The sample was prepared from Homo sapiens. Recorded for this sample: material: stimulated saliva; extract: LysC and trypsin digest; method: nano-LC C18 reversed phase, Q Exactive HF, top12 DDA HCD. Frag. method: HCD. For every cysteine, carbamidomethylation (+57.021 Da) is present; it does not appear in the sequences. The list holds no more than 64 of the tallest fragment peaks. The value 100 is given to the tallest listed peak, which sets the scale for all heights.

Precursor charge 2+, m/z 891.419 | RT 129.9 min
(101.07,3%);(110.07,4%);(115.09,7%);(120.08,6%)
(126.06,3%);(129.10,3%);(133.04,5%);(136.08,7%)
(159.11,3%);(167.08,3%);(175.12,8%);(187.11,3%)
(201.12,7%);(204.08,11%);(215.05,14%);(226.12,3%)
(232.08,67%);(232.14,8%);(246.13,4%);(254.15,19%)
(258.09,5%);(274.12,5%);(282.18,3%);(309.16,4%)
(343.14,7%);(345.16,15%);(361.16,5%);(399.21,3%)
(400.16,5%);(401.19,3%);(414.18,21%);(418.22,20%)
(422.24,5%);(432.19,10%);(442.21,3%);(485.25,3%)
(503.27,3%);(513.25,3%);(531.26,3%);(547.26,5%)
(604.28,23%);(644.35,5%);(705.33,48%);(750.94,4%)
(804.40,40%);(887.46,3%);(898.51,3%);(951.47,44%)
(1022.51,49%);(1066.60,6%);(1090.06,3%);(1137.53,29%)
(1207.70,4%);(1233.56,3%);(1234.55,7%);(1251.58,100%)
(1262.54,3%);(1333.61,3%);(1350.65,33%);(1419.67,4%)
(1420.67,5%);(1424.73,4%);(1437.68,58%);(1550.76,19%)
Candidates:
  ACLSVNDAFVTGEWGR | confident, 99%
Elemental formula: C77H116N22O25S | Explained intensity: 84% | Bond coverage: 14 of 15 | Species: Homo sapiens | Order not fixed by the main ion series: A1-C2
Annotated peaks: 175.12 is y1, 232.14 is y2, 418.22 is y3, 547.26 is y4, 604.28 is y5, 705.33 is y6, 804.40 is y7, 951.47 is y8, 1022.51 is y9, 1137.53 is y10, 1251.58 is y11, 1350.65 is y12, 1437.68 is y13, 1550.76 is y14, 232.08 is b2, 345.16 is b3, 432.19 is b4, 531.26 is b5, 401.19 is y3-NH3, 1233.56 is y11-H2O, 1234.55 is y11-NH3, 1333.61 is y12-NH3, 1419.67 is y13-H2O, 414.18 is b4-H2O, 513.25 is b5-H2O, 204.08 is a2, 503.27 is a5, 159.11 is internal SV-CO, 187.11 is internal SV, 201.12 is internal LS, 246.13 is internal CL-CO, 274.12 is internal CL, 343.14 is internal CLS-H2O, 361.16 is internal CLS, 120.08 is Imm-F, 133.04 is Imm-C(cam), 1420.67 is y13-H2O iso1